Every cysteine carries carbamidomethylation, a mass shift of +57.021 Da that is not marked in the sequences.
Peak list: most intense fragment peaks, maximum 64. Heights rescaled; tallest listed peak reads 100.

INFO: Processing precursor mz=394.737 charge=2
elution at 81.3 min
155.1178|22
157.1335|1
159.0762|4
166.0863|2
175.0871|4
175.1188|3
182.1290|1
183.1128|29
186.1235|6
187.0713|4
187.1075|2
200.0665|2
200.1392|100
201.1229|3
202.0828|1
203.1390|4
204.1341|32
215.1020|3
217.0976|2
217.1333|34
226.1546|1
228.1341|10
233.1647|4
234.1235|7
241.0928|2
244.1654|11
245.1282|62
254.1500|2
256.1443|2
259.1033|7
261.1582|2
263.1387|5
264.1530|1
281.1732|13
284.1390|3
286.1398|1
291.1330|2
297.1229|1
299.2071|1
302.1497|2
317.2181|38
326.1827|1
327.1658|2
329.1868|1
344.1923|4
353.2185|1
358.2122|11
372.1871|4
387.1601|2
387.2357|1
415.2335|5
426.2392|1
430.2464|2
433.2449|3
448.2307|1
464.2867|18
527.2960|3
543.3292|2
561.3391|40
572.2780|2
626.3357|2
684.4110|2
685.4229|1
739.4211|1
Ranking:
1. NLPFIGK: very high
Molecular formula: C38H61N9O9; Calculated mass: 787.4592 Da; Source protein: Hypoxanthine phosphoribosyltransferase (hpt, Q5LRM8); Location: 168-174; Observed mass: 787.459 Da
Peak identities: y2 204.1341, y3 317.2181, y4 464.2867, y5 561.3391, y5++ 281.1732, b2 228.1341, y2-H2O 186.1235, y2-NH3 187.1075, y3-H2O 299.2071, a2 200.1392, int(PF-CO) 217.1333, int(FI-CO) 233.1647, int(PF) 245.1282, int(FI) 261.1582, int(LPF) 358.2122, int(PFIG) 415.2335

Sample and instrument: Organisms in this study: Alteromonas macleodii and Ruegeria pomeroyi DSS-3. Sample details: strain: DSS-3; material: cells; medium: glucose + acetate. Proteolysis was carried out with trypsin. Mass spectrometer: Orbitrap Fusion.